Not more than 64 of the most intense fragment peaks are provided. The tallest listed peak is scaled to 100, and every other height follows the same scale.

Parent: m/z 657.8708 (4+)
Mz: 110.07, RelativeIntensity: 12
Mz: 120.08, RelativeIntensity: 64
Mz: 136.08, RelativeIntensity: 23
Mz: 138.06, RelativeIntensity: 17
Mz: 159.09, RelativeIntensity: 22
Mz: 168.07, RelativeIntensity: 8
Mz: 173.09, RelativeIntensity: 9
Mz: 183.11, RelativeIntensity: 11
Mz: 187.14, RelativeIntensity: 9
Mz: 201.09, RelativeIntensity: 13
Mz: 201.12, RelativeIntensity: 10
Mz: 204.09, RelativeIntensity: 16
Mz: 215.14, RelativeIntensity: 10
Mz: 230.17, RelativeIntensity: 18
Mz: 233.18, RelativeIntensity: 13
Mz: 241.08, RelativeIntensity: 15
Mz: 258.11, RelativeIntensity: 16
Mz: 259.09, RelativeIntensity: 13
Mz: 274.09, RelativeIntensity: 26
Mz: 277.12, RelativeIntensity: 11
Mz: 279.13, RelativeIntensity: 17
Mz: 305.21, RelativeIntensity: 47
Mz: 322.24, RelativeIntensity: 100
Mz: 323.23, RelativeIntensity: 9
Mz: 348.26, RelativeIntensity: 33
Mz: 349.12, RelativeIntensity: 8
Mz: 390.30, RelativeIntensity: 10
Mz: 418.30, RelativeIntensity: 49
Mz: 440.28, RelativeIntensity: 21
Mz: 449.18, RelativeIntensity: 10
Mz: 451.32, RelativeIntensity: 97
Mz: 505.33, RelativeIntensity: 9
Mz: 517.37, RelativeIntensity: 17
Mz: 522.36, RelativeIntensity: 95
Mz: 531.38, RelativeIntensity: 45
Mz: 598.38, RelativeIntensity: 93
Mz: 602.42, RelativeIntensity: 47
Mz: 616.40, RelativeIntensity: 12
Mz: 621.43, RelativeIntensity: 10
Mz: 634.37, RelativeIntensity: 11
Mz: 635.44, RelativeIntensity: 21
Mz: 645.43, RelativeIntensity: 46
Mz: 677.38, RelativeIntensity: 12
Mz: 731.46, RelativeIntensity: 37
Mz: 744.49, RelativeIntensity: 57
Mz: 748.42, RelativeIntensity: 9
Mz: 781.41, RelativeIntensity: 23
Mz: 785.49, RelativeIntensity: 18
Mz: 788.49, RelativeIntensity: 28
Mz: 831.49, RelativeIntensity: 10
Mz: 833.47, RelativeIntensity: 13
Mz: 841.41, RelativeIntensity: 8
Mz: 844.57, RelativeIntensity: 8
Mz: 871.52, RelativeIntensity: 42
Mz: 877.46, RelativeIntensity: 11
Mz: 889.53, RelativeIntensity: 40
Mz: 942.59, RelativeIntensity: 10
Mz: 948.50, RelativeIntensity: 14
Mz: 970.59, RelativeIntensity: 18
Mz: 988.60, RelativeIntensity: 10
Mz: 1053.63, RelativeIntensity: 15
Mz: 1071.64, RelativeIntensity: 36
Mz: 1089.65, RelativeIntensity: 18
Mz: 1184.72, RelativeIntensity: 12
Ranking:
#1 [+304.2071]-LIAEGTVTLQEFEEEIAK[+304.2071], 99%
Modifications: a TMTpro tag on the N-terminus and a TMTpro tag on K18; Cleavages seen: 11 of 17; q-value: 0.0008; Protein match: 2-oxoglutarate dehydrogenase-like, mitochondrial (Ogdhl, D3ZQD3); Location: 531-548; Taxon: Rattus norvegicus; Neutral mass: 2627.454 Da; Order not shown by the fragments: L9-E15
Peak identities: y_1 451.32, y_2 522.36, F immonium 120.08, b_1 418.30, cleaved tag 305.21, b_3 602.42, b_2 531.38, b_6-H2O 871.52, b_6 889.53, b_4 731.46, b_8-H2O 1071.64, b_5 788.49, y_3 635.44, b_8 1089.65, b_7-H2O 970.59, internal QE 258.11, internal EE-H2O 241.08, internal AE 201.09, internal EE 259.09, b_9-H2O 1184.72, internal TV-H2O 183.11, internal EF 277.12, b_7 988.60, internal TV 201.12, a_1 390.30, internal TL 215.14, internal AE-CO 173.09, internal TL-CO 187.14, y_2-NH3 505.33

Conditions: The sample was prepared from Rattus norvegicus. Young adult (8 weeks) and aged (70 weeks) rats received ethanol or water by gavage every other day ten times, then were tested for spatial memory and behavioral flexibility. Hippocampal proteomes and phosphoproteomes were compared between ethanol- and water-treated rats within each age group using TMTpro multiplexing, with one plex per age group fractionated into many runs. Sample details: material: hippocampus; time: aged (70 weeks old at start); tmt mix: ethanol gavage and water gavage rats; fraction: 20. Proteolytic enzyme: trypsin. Measurements were performed with Q Exactive HF as the instrument.